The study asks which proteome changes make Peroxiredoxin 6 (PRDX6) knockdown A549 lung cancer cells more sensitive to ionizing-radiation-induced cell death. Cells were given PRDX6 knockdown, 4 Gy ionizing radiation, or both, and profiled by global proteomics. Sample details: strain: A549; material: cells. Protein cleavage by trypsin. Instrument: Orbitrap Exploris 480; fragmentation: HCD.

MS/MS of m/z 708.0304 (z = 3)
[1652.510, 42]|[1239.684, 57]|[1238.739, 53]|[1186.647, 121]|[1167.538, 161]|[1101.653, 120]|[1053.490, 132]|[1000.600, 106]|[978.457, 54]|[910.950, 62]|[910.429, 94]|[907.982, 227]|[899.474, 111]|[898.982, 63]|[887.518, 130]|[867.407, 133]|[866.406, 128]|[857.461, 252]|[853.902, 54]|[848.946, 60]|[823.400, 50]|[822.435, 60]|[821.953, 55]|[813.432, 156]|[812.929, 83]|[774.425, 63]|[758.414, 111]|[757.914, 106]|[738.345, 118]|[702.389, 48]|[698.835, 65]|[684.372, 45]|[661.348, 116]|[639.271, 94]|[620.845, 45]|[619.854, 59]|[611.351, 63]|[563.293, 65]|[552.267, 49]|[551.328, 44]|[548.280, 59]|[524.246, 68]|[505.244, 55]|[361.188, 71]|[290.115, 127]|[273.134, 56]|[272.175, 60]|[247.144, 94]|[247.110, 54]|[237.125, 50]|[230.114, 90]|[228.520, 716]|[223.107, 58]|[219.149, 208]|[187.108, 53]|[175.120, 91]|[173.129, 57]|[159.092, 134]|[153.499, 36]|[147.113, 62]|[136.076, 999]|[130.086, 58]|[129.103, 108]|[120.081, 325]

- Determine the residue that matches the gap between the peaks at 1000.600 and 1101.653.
  Gap: 101.053 | Match: threonine (T) | Residue mass: 101.048

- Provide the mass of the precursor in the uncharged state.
  That works out to 2121.069 Da: (m/z − 1.00728) × 3.

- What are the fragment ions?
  {"immonium Y": 136.08, "immonium F": 120.08, "y14²⁺": 857.46, "y15²⁺": 907.98, "y13-NH3²⁺": 813.43, "y7": 887.52, "b3-H2O": 290.12, "y9": 1101.65, "y5": 661.35, "y12²⁺ M+1": 758.41, "b16-H2O²⁺": 899.47, "y1-H2O": 129.10, "y12²⁺": 757.91, "y8": 1000.60, "y13-H2O²⁺": 812.93, "y15-H2O²⁺": 898.98, "y6": 774.43, "y10-NH3²⁺": 611.35, "y1": 147.11, "b15-H2O²⁺": 848.95, "y10²⁺": 619.85, "y1-NH3": 130.09, "y13²⁺": 821.95, "y4": 505.24, "y11²⁺": 684.37, "y9²⁺": 551.33}

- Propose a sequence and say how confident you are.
  GSYTAQFEHTILLRPTC(+57.02)K, 99%
Probable co-eluting peptide: FVNWQVDGEYR, 2+, precursor 706.83. Ions: y1 175.12, b2 247.14, b3 361.19, y4 524.25, y5 639.27, y6 738.35, y7 866.41